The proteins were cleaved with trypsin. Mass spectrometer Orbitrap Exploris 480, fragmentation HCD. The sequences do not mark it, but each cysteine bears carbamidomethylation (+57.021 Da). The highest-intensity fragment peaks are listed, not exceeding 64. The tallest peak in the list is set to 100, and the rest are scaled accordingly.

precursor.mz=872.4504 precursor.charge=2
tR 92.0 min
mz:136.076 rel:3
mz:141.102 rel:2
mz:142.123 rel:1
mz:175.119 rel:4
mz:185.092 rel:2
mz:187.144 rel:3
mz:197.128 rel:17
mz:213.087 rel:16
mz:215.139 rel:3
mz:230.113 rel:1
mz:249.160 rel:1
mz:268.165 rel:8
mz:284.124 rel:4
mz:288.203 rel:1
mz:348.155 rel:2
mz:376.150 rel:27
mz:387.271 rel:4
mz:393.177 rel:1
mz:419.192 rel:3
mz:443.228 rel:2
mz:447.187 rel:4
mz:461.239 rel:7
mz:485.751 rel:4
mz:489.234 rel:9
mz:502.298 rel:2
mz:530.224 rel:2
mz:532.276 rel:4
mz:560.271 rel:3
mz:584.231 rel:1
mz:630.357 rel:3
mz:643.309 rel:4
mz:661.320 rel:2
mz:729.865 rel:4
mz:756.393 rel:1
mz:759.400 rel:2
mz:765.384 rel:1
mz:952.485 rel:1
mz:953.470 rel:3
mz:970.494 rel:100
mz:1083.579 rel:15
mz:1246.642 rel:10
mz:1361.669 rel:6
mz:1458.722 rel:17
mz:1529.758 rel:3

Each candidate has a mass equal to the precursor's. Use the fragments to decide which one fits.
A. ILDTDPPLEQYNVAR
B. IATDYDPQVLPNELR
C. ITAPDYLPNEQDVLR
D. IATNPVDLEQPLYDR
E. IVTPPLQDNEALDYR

C; ITAPDYLPNEQDVLR. Match counts for b and y ions: 1 for A, 4 for B, 17 for C, 3 for D and 1 for E.

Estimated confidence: 99%
Ion assignments: 175.119 y1, 288.203 y2, 387.271 y3, 502.298 y4, 630.357 y5, 759.400 y6, 970.494 y8, 485.751 y8++, 1083.579 y9, 1246.642 y10, 1361.669 y11, 1458.722 y12, 729.865 y12++, 1529.758 y13, 765.384 y13++, 215.139 b2, 661.320 b6, 952.485 y8-H2O, 953.470 y8-NH3, 197.128 b2-H2O, 268.165 b3-H2O, 643.309 b6-H2O, 756.393 b7-H2O, 187.144 a2, 185.092 internal PD-CO, 213.087 internal PD, 284.124 internal APD, 376.150 internal PDY, 447.187 internal APDY, 489.234 internal PDYL, 584.231 internal PNEQD, 136.076 immonium Y